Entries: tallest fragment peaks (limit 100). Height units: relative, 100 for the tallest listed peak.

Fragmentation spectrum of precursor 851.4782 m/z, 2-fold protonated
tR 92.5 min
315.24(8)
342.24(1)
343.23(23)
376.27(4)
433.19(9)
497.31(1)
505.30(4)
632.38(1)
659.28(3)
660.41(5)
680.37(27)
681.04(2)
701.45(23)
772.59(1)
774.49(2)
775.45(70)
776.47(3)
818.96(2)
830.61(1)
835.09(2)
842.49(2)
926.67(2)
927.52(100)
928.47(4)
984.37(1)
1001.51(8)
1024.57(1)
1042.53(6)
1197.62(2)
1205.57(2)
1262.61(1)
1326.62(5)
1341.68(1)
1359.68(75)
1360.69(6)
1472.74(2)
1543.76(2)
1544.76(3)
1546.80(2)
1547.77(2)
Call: [TMT6plex]-IPGYDPEPVEK[TMT6plex] [very strong]
Modified residues: a TMT 6/10/11-plex tag on the N-terminus and a TMT 6/10/11-plex tag on K11
Formula: C73[13C]8H126N14[15N]2O23
Calculated monoisotopic mass: 1700.9391 Da
Error: +1.6 ppm
Intensity explained: 90%
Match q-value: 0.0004
Organism: Homo sapiens
Precursor neutral mass: 1700.942 Da
Identified fragments: {"a1": 315.24, "b1": 343.23, "y1": 376.27, "b3": 497.31, "y2": 505.30, "b4": 660.41, "y10^2+": 680.37, "y4": 701.45, "b5": 775.45, "b5 iso1": 776.47, "parent-H2O^2+": 842.49, "y6": 927.52, "y6 iso1": 928.47, "b7": 1001.51, "y7-H2O": 1024.57, "y7": 1042.53, "b9": 1197.62, "b10": 1326.62, "y10-H2O": 1341.68, "y10": 1359.68, "y10 iso1": 1360.69}

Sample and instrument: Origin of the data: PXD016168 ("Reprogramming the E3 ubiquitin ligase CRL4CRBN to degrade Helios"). Sample source (organism): Homo sapiens. The sample: run type: fraction series; strain: Jurkat; material: cells; health: T-cell acute lymphoblastic leukemia cell line; time: 4 hours; tmt channels: vehicle (DMSO) x3, ALV1 1 µM, ALV2 1 µM; fraction: 2. Enzyme used for proteolysis: trypsin. Instrument = Orbitrap Fusion Lumos; fragmentation = CID. Fragment masses are of low resolution, good to about 0.5 m/z.